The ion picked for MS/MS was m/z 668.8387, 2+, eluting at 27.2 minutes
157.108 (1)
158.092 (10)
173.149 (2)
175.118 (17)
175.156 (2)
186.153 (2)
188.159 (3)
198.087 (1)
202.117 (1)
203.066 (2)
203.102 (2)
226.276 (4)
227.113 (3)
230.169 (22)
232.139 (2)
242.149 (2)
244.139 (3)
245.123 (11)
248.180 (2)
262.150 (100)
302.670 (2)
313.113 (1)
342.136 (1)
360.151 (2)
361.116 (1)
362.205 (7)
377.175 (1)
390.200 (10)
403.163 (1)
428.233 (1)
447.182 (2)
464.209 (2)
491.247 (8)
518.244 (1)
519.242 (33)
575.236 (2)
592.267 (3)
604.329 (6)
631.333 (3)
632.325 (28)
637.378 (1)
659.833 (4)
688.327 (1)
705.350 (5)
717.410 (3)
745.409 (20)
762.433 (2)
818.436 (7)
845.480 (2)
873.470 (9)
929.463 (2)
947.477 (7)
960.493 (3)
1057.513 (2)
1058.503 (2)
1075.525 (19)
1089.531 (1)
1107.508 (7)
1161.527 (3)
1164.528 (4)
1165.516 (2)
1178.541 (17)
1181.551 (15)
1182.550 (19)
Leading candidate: [+229.1629]-C[+57.0215]EILQSDSR
Confidence: very high, 99%
Alternative assignments: nothing close
Modifications: a TMT 6/10/11-plex tag on the N-terminus and carbamidomethylation on C1 | Formula: C51[13C]4H94N15[15N]O20S | Precursor mass error: -2.0 ppm | Protein: Kelch-like ECH-associated protein 1 (KEAP1, Q14145) | Protein positions: 288-296 | Order not fixed by the main ion series: none
Ion assignments: 175.118 -> y1, 262.150 -> y2, 377.175 -> y3, 464.209 -> y4, 592.267 -> y5, 705.350 -> y6, 818.436 -> y7, 947.477 -> y8, 390.200 -> b1, 519.242 -> b2, 632.325 -> b3, 745.409 -> b4, 873.470 -> b5, 960.493 -> b6, 1075.525 -> b7, 157.108 -> y1-H2O, 158.092 -> y1-NH3, 244.139 -> y2-H2O, 245.123 -> y2-NH3, 360.151 -> y3-NH3, 447.182 -> y4-NH3, 575.236 -> y5-NH3, 688.327 -> y6-NH3, 929.463 -> y8-H2O, 1057.513 -> b7-H2O, 1058.503 -> b7-NH3, 362.205 -> a1, 491.247 -> a2, 604.329 -> a3, 717.410 -> a4, 659.833 -> prec-H2O(2+), 203.066 -> internal SD, 242.149 -> internal LQ, 230.169 -> whole tag

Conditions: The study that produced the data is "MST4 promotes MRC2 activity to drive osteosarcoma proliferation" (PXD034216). Sample origin: Homo sapiens. Conditions of this sample: strain: SaOS-2; material: osteosarcoma cells; tmt mix: MST4 overexpression and empty vector control, three replicates each. The proteins underwent trypsin digestion. Instrument: Orbitrap Fusion (fragmentation by HCD).